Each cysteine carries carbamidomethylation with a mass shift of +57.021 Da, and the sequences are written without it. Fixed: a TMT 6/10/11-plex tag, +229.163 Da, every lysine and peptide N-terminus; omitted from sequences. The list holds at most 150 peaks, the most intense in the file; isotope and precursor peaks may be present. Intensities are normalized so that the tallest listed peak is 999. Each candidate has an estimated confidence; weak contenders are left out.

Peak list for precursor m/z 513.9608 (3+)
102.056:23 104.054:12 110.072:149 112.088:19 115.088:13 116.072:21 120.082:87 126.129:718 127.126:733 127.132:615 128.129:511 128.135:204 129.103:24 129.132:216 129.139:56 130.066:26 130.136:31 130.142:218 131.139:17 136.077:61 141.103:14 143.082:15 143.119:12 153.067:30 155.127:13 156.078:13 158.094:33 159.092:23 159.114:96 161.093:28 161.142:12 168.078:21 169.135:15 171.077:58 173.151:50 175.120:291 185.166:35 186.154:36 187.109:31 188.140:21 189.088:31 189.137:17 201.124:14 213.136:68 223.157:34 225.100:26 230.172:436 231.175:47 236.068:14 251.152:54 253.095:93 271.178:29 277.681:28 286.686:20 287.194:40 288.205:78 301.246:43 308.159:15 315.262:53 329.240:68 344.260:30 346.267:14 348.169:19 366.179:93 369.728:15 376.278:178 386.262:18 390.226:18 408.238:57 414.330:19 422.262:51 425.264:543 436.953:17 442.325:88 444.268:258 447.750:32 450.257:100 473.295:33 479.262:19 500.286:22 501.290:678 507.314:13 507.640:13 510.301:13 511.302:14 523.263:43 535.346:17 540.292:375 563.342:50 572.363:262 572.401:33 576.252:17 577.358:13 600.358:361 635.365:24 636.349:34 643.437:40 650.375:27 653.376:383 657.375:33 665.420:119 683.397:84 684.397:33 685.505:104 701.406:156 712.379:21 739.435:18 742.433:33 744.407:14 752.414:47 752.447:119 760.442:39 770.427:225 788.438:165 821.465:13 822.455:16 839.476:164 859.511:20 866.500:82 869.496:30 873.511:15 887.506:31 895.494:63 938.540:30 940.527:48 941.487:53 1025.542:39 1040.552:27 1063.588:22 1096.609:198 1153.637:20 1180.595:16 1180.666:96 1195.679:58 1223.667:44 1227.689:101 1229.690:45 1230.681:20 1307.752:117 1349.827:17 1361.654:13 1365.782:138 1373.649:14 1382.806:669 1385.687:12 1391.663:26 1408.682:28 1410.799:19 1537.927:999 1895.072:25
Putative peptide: VDGVTSVIDHLR (0.99)
PTMs: only the fixed ones | Molecular formula: C64[13C]4H115N18[15N]O21 | Calculated mass: 1538.8619 Da | Error: -0.9 ppm | Matched intensity: 66% | Taxon: Cupriavidus necator
Assigned peaks: 127.126 reporter, 126.129 reporter, 501.290 b3, 127.132 reporter, 425.264 y3, 128.129 reporter, 230.172 whole tag, 653.376 y5, 540.292 y4, 600.358 b4, 175.120 y1, 572.363 a4, 444.268 b2, 770.427 b6-H2O, 130.142 reporter, 129.132 reporter, 128.135 reporter, 1096.609 y10, 788.438 b6, 839.476 y7, 701.406 b5, 110.072 immonium H, 752.447 y6, 159.114 int SV-CO, 366.179 int IDH, 253.095 int DH, 683.397 b5-H2O, 288.205 y2, 329.240 b1, 213.136 y3 2+, 171.077 int TS-H2O, 408.238 y3-NH3, 129.139 reporter, 251.152 int HL, 940.527 y8, 231.175 whole tag M+1, 301.246 a1, 523.263 y4-NH3, 760.442 a6, 636.349 y5-NH3, 223.157 int HL-CO, 158.094 y1-NH3, 473.295 a3, 684.397 b5-H2O M+1, 887.506 b7, 187.109 int SV, 130.136 reporter, 189.088 int TS, 869.496 b7-H2O, 271.178 y2-NH3, 161.093 int TS-CO, 225.100 int DH-CO, 635.365 y5-H2O, 859.511 a7, 479.262 int IDHL, 112.088 immonium R-NH3, 131.139 reporter, 822.455 y7-NH3, 201.124 int VT, 821.465 y7-H2O

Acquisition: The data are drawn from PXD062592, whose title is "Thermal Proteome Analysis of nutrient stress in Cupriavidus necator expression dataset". The origin of the sample is Cupriavidus necator H16. Recorded for this sample: strain: H16; material: cells. enzyme=trypsin. Acquired on Q Exactive. Where isotope peaks gave a fragment's charge, it was converted to its singly charged m/z.